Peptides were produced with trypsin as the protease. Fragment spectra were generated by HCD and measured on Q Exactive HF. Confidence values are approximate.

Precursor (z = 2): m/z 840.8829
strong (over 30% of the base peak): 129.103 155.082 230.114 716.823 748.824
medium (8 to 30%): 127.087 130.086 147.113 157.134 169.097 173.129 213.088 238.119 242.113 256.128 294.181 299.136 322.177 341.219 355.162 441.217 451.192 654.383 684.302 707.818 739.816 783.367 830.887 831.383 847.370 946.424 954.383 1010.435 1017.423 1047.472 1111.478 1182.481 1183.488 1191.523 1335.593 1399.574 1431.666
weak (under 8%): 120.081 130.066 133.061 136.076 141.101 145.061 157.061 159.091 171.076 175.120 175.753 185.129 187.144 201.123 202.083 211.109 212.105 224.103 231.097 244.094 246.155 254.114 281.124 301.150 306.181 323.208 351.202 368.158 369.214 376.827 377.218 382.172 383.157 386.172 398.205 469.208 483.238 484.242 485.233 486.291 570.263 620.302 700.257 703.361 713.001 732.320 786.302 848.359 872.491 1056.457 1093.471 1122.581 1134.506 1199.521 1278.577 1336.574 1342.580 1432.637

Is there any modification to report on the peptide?
Yes, record oxidation on M13.

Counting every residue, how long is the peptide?
A total of 15 residues.

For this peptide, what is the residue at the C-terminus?
K = lysine.

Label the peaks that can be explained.
* 147.113 = y1
* 294.181 = y2
* 441.217 = y3
* 570.263 = y4
* 684.302 = y5
* 847.370 = y6
* 1010.435 = y7
* 1111.478 = y8
* 1399.574 = y12
* 748.824 = y13^2
* 185.129 = b2
* 129.103 = y1-H2O
* 130.086 = y1-NH3
* 377.218 = y3-CH4SO
* 620.302 = y5-CH4SO
* 783.367 = y6-CH4SO
* 1093.471 = y8-H2O
* 1134.506 = y9-CH4SO
* 1335.593 = y12-CH4SO
* 1432.637 = y13-CH4SO
* 716.823 = y13-CH4SO^2
* 739.816 = y13-H2O^2
* 157.134 = a2
* 120.081 = imm(F)
* 136.076 = imm(Y)

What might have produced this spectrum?
IAPGSGSTYYNEM[Oxidation]FK
Match probability: 0.99
Other contenders: none in contention

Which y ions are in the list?
y1, y2, y3, y4, y5, y6, y7, y8, y12 and y13.

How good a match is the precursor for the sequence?
The m/z should be 840.8823 in theory, so the error is +0.7 ppm.

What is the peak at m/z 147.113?
Assignment for m/z 147.113: y1, i.e. the last residue (K), charge 1+.